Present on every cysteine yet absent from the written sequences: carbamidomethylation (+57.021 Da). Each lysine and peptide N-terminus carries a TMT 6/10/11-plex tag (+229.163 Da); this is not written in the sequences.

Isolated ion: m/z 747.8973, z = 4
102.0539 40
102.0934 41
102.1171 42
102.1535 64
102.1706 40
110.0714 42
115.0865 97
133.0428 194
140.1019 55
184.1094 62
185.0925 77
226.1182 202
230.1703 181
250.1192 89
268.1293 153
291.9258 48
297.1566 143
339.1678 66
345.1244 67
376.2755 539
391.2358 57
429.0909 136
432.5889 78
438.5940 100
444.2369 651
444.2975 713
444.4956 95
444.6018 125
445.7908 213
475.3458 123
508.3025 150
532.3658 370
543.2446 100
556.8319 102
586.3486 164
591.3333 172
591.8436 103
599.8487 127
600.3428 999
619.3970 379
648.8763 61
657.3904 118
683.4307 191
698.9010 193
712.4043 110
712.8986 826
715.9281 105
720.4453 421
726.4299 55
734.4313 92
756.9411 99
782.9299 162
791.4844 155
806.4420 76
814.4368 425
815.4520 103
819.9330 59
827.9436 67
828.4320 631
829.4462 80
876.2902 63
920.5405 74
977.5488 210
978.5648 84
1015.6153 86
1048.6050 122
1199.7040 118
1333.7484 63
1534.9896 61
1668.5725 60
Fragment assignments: 376.28: y1 +K, 475.35: y2 +V, 532.37: y3 +G, 619.40: y4 +S, 720.45: y5 +T, 791.48: y6 +A, 977.55: y8 +GE, 508.30: b6^2, 556.83: b7^2 +P, 600.34: b8^2 +S, 648.88: b9^2 +P, 712.90: b10^2 +Q, 828.43: b12^2 +AC, 591.33: b8-H2O^2, 185.09: int(PS), 226.12: int(PQ), 297.16: int(PQA), 339.17: int(GPSP), 345.12: int(CPS), 543.24: int(PSTAGE), 102.05: imm. E, 133.04: imm. C(cam), 230.17: whole tag
Rank 1: KGEQGGPSPQACPSTAGEATSGVK, probability 99%
Molecular formula: C117[13C]12H213N32[15N]3O43S | Intensity explained: 51% | Cleavages seen: 13 of 23 | Protein: Translation initiation factor eIF2B subunit delta (Eif2b4, Q63186) | Position in protein: 119-142 | Protein's organism: Rattus norvegicus | Observed mass: 2987.560 Da | Order not fixed by the main ion series: K1-G6, A11-C12, P13-A16, G17-E18

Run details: The sample material stems from Rattus norvegicus. Digestion of the proteins employed trypsin. MS instrument: LTQ Orbitrap Elite.